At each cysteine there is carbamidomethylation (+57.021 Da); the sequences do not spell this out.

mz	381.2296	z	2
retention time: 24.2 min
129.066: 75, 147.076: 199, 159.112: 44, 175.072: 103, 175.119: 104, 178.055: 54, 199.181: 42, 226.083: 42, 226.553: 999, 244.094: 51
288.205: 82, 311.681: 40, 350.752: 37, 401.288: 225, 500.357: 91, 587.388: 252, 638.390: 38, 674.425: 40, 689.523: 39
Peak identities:
175.119,y1
288.205,y2
401.288,y3
500.357,y4
587.388,y5
674.425,y6
175.072,b2
244.094,b3-H2O
147.076,a2
Leading candidate: SSSVILR - 99%
Modified residues: none
Elemental formula: C32H60N10O11
Mass error: +0.5 ppm
Share of listed intensity explained: 45%
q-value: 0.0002
Precursor neutral mass: 760.445 Da

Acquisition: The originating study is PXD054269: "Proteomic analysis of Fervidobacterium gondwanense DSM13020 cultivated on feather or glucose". The sample material stems from Fervidobacterium gondwanense DSM 13020. Recorded for this sample: strain: DSM 13020; genome: CP126501. The peptides result from digestion with trypsin. Acquired on Orbitrap Exploris 480.